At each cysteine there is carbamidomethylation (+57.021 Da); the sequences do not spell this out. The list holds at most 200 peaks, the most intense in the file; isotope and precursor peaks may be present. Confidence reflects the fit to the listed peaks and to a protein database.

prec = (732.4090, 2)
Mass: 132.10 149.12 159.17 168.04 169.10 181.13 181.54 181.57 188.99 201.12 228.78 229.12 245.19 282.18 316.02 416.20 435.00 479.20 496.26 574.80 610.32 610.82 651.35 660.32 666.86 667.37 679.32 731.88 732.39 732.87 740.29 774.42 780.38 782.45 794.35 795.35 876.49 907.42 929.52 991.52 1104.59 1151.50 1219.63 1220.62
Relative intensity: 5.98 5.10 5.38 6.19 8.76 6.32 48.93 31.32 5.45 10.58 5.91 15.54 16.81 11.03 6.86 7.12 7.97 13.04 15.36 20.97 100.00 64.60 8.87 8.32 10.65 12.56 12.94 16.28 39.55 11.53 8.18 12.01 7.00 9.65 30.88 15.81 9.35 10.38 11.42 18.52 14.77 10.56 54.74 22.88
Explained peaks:
132.10  y1
169.10  b2
201.12  internal SI
229.12  internal DL
245.19  y2
282.18  b3
496.26  b10++
610.32  b12++
610.82  b12++ M+1
666.86  b13++
667.37  b13++ M+1
774.42  y7
876.49  b9
991.52  b10
1219.63  b12
1220.62  b12 M+1
First choice: APIASIHSVDLDLL
Reliability: 99%
Formula: C66H110N16O21
Calculated mass: 1462.8031 Da
Precursor mass error: +0.2 ppm
Matched intensity: 50%
Bond coverage: 7 of 13
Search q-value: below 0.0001
From protein: Protein AF1q (Mllt11, P97783)
Species: Mus musculus
Precursor neutral mass: 1462.803 Da

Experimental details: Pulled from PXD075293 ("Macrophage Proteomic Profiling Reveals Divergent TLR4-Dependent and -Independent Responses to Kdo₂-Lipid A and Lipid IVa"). The sample originates from Mus musculus. Recorded for this sample: strain: immortalized bone-marrow-derived macrophages (iBMDM); material: cells; genotype: wild type; treatment: Pam3CSK4 priming then transfected Kdo2-lipid A (double stimulation); time: 6 h priming then 24 h transfection. Protein cleavage by trypsin. Peptides were fragmented with HCD and the spectra were recorded on LTQ Orbitrap Elite.